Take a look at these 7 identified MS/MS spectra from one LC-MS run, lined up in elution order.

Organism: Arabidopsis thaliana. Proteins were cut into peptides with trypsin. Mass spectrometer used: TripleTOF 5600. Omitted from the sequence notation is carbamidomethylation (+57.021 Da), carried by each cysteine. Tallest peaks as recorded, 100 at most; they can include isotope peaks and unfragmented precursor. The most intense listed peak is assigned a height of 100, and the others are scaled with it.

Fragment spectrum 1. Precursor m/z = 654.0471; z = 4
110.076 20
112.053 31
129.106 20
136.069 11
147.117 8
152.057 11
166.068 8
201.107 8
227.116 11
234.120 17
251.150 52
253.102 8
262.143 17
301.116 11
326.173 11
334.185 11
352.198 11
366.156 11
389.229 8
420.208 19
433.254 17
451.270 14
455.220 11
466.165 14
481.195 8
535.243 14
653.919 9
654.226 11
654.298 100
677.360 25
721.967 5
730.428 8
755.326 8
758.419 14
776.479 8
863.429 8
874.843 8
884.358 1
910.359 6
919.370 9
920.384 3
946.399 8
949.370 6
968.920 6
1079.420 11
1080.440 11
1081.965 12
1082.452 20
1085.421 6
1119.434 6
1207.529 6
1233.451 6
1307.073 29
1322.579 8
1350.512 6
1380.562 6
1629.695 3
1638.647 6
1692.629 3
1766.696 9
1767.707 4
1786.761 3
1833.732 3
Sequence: LHTVPEVAEEEGDKDEYHDASDK
Posterior probability: 99%
Matched intensity: 36%
Measured neutral mass: 2612.159 Da
Identified fragments:
b2 251.150
b6 677.360
y4 420.208
b4-H2O 433.254
y2 262.143
y5 535.243
b4 451.270
b7-H2O 758.419
y19++ 1081.965
b3-H2O 334.185
internal-VPE 326.173
b3 352.198
y9 1079.420
y16++ 919.370
y15 1766.696
y15-H2O++ 874.843
y8-H2O 946.399
y16-H2O++ 910.359
y17++ 968.920
y10 1207.529
y15 iso1 1767.707

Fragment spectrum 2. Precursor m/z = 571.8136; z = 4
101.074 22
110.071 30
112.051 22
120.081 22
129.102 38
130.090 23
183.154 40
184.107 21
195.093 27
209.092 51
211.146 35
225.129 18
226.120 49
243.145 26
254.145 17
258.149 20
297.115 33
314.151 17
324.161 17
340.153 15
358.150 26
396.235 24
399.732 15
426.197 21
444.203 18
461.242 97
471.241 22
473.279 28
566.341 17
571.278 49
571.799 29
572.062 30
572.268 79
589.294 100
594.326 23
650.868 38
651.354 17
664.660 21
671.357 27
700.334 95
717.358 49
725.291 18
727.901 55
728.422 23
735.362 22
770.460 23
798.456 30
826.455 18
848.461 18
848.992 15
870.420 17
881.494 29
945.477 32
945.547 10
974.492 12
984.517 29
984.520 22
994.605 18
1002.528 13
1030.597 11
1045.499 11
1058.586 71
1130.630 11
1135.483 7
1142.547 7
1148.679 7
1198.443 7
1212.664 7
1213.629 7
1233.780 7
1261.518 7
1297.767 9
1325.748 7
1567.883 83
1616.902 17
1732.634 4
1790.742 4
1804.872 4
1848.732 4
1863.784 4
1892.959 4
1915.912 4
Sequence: NKPIILSHHM(ox)LPGLQQGQEK
Posterior probability: 90%
Matched intensity: 38%
Measured neutral mass: 2283.225 Da
Identified fragments:
y5 589.294
y4 461.242
y6-NH3 700.334
b14 1567.883
b13++ 727.901
y6 717.358
b2-NH3 226.120
y1-H2O 129.102
b11++ 650.868
imm(H) 110.071
y9 984.517
b2 243.145
b10++ 594.326
y2-H2O 258.149
y4-NH3 444.203
b15++ 848.461
y8-NH3 870.420

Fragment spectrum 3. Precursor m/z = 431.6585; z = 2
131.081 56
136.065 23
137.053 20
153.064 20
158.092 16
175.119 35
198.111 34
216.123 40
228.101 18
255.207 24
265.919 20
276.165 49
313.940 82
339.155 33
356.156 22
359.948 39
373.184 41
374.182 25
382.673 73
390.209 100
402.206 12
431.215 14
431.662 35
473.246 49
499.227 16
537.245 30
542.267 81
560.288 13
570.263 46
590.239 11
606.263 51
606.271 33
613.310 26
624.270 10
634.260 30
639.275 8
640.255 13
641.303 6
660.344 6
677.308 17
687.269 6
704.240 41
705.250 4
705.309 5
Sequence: SAS(ph)M(ox)NTR
Posterior probability: 98%
Matched intensity: 49%
Measured neutral mass: 861.302 Da
Identified fragments:
y3 390.209
prec-H3PO4++ 382.673
a2 131.081
y5-H3PO4 606.263
y4-CH4SO 473.246
y2 276.165
y3-NH3 373.184
y5 704.240
y1 175.119
prec++ 431.662
y6-H3PO4++ 339.155
y4 537.245
b3-H3PO4 228.101
y6-H3PO4 677.308
y1-NH3 158.092
y5 iso1 705.250

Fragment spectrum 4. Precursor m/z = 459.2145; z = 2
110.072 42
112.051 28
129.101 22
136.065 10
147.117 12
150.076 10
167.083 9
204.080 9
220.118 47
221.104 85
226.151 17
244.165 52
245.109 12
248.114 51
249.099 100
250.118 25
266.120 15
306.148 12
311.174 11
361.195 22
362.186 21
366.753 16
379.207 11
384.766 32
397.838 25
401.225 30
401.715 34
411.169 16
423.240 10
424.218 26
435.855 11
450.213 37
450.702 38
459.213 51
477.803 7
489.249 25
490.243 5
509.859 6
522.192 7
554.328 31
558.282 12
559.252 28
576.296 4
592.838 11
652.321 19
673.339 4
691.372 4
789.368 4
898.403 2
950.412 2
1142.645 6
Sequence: QHLQS(ph)PK
Posterior probability: 99%
Matched intensity: 50%
Measured neutral mass: 916.414 Da
Identified fragments:
b2-NH3 249.099
y2 244.165
b2-H2O 248.114
prec++ 459.213
imm(H) 110.072
prec-NH3++ 450.702
prec-H2O++ 450.213
y5-H3PO4 554.328
b4-H2O 489.249
y1-H2O 129.101
b3-H2O 361.195
b3-NH3 362.186
y3 411.169
b2 266.120
b3 379.207
y4-NH3 522.192
b4-NH3 490.243
b5-H3PO4 576.296
b6-H3PO4 673.339
y6 789.368

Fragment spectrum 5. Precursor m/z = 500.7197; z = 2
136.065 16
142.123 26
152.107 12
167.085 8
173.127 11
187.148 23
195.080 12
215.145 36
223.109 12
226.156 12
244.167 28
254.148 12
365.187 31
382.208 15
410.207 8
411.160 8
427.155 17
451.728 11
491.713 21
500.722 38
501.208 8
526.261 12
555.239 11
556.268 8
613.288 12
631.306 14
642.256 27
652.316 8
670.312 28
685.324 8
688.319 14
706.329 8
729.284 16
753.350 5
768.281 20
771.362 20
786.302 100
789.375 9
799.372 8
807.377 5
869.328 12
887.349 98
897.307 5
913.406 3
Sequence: LTGSSGSS(ph)PK
Posterior probability: 85%
Could also be: LTGSSGS(ph)SPK [5%]
Same sequence; the site is what is uncertain.
Matched intensity: 57%
Measured neutral mass: 999.425 Da
Identified fragments (best match):
y8 786.302
y9 887.349
prec++ 500.722
y2 244.167
y6 642.256
a2 187.148
prec-H2O++ 491.713
y8-H2O 768.281
y7 729.284
y8-H3PO4 688.319
y7-H3PO4 631.306
b3-H2O 254.148
y2-H2O 226.156
y9-H2O 869.328
prec-H3PO4++ 451.728
y9-H3PO4 789.375
y3 411.160

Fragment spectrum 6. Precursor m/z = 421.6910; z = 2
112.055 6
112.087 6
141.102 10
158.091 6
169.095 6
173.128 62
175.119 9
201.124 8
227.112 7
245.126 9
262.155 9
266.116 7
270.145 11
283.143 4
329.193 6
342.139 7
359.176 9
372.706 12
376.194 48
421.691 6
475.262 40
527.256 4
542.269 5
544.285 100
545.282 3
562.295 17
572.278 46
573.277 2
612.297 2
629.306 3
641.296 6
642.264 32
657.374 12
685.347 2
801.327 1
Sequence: SLS(ph)VNSR
Posterior probability: 99%
Matched intensity: 72%
Measured neutral mass: 841.367 Da
Identified fragments:
y5-H3PO4 544.285
a2 173.128
y3 376.194
y4 475.262
y5 642.264
prec-H3PO4++ 372.706
y6-H3PO4 657.374
b3-H3PO4 270.145
y1 175.119
y2-NH3 245.126
y2 262.155
b2 201.124
y1-NH3 158.091
imm(R-NH3) 112.087
y6-H3PO4++ 329.193
prec++ 421.691

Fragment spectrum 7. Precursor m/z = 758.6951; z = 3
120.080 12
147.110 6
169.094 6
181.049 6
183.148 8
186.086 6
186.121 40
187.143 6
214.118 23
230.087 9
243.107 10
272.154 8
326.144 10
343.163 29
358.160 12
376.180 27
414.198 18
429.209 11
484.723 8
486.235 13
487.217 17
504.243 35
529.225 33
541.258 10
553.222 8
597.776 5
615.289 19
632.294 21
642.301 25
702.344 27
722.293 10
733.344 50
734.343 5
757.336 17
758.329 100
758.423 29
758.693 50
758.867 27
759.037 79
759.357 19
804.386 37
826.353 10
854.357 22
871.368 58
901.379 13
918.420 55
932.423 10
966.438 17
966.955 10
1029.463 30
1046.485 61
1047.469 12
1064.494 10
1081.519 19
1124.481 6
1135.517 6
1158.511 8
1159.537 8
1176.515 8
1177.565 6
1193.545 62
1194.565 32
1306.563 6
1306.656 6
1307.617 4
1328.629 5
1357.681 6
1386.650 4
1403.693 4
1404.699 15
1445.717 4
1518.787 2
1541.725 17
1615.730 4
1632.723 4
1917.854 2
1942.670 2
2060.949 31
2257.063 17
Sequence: NVEADIDNPLFQNATQQNDK
Posterior probability: 99%
Matched intensity: 61%
Measured neutral mass: 2273.063 Da
Identified fragments:
y10 1193.545
y9 1046.485
b8 871.368
y8 918.420
y6 733.344
prec+++ 758.693
a2 186.121
y7 804.386
y4 504.243
b5 529.225
y18 2060.949
y9-NH3 1029.463
b3 343.163
y3 376.180
y12++ 702.344
b6 642.301
b2 214.118
b8-NH3 854.357
y5 632.294
b10 1081.519
b4 414.198
y4-NH3 487.217
y17++ 966.438
b14 1541.725
y4-H2O 486.235
imm(F) 120.080
internal-ATQQ 429.209
b10-NH3 1064.494
internal-QN 243.107
y10-NH3 1176.515
y1 147.110
internal-NA 186.086
y11 1306.656
y6 iso1 734.343
y12-NH3 1386.650
y12 1403.693
y14-NH3 1615.730